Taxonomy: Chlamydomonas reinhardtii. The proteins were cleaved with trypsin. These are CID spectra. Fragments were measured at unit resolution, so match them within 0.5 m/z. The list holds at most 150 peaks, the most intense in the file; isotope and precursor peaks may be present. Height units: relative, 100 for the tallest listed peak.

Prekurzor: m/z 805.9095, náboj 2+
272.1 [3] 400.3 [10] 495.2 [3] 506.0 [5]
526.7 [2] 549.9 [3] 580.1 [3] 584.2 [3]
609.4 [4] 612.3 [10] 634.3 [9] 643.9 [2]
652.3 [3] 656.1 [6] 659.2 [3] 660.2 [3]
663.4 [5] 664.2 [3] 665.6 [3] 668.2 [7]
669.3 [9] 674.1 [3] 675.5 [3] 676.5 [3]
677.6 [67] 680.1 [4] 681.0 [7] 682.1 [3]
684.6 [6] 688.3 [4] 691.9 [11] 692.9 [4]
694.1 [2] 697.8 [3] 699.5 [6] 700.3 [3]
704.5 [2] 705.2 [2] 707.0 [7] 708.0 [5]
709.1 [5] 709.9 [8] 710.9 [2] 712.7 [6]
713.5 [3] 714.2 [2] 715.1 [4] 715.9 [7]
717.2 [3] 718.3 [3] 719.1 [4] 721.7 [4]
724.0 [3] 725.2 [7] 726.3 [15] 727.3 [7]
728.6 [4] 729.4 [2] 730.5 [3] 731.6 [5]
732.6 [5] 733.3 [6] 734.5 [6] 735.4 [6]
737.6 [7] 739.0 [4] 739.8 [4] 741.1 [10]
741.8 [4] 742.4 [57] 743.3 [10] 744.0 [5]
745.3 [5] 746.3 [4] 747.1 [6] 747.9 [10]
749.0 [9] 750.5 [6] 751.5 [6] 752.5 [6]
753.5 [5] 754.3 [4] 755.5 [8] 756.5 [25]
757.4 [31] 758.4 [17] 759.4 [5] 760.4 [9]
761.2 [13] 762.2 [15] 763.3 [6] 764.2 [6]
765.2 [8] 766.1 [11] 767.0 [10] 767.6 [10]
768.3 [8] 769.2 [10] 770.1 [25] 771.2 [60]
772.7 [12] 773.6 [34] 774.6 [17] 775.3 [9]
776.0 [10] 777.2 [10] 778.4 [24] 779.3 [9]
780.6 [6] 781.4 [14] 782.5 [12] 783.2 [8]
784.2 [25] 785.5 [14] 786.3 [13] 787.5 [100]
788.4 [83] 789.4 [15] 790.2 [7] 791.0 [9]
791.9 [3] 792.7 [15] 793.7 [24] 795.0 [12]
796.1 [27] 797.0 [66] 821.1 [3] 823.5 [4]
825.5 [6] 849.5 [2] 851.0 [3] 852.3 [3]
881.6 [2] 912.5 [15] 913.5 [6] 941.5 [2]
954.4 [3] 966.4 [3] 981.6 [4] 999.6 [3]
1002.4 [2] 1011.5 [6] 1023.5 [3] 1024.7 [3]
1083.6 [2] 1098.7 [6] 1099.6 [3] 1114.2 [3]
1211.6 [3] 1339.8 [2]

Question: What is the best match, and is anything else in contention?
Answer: EGAPGTSVSVNPDKPR
Confidence: 0.99
Other possibilities: n/a

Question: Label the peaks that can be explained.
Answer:
y(2)	272.1
y(3)	400.3
b(6)-H2O	495.2
y(5)	612.3
y(13)++	677.6
y(6)	726.3
y(6) 13C	727.3
b(9)-H2O	768.3
parent-H2O++	797.0
y(8)	912.5
y(8) 13C	913.5
y(9)	1011.5
b(13)	1211.6

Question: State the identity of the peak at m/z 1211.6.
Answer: At m/z 1211.6: b(13), corresponding to the first 13 residues (EGAPGTSVSVNPD), charge 1+.

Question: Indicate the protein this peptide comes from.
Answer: Selenoprotein H (CHLRE_02g120301v5, A0A2K3E3M3), residues 31 to 46.

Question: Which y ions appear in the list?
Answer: y2, y3, y5, y6, y8, y9 and y13.